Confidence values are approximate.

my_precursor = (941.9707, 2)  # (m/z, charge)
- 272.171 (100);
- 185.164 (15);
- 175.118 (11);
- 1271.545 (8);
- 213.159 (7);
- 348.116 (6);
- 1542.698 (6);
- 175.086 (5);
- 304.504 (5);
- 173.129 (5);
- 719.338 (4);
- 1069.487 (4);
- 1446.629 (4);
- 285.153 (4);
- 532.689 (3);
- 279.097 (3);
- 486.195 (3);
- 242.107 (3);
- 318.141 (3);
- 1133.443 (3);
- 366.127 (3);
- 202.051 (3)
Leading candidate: VIQPGYGVQYDYLDPR
Assignment confidence: good
Could also be: none
Share of listed intensity explained: 74% | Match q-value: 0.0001
Peak labels: 175.118: y1 | 185.164: a2 | 213.159: b2 | 272.171: y2 | 279.097: int(YD) | 285.153: int(GVQ) | 318.141: int(PGY) | 1069.487: y8 | 1542.698: y13

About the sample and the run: This one is from Homo sapiens. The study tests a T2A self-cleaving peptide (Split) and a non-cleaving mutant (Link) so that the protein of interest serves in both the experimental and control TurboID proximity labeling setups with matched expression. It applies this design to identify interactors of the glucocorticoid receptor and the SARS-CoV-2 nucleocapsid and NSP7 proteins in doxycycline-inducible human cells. Recorded for this sample: material: cells; extract: streptavidin pull-down of biotinylated proteins. enzyme=trypsin. Which instrument? Q Exactive HF. The software merged each recognised isotope cluster into one peak at charge 1.